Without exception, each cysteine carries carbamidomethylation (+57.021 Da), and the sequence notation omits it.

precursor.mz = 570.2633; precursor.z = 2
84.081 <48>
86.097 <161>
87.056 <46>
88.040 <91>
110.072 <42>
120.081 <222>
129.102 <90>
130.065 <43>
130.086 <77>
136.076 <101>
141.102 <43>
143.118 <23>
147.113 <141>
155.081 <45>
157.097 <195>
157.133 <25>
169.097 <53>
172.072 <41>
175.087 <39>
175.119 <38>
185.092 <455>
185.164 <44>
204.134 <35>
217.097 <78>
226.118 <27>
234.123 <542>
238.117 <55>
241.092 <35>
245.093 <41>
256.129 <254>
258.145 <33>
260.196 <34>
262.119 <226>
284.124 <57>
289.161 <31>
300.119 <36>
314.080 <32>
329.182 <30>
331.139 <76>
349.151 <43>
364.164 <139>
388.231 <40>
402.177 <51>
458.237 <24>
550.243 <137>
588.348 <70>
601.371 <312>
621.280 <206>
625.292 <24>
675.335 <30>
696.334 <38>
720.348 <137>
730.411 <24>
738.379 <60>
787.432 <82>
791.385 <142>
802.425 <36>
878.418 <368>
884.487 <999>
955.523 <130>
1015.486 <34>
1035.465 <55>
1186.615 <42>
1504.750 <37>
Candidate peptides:
1. NFSAVAWCGK (probable)
Formula: C51H74N14O14S
Theoretical neutral mass: 1138.5230 Da
Backbone bonds with an ion: 8 of 9
Observed mass: 1138.512 Da
Order not shown by the fragments: N1-F2
Fragment annotation:
- 84.081: Imm-K-17
- 87.056: a1
- 120.081: Imm-F
- 129.102: y1-18
- 130.086: y1-17
- 147.113: y1
- 204.134: y2
- 234.123: a2
- 245.093: b2-17
- 258.145: int. SAV
- 262.119: b2
- 329.182: int. SAVA
- 331.139: b3-18
- 349.151: b3
- 364.164: y3
- 402.177: b4-18
- 550.243: y4
- 621.280: y5
- 720.348: y6
- 791.385: y7
- 878.418: y8

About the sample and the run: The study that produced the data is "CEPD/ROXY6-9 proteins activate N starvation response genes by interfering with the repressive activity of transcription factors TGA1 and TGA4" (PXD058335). Sample from Arabidopsis thaliana. The sample: strain: Col-0; material: root; treatment: biotin 150 µM, 1 h; extract: streptavidin pull-down of biotinylated proteins. Enzyme: trypsin. Instrument used: Q Exactive HF. Where isotope peaks gave a fragment's charge, it was converted to its singly charged m/z.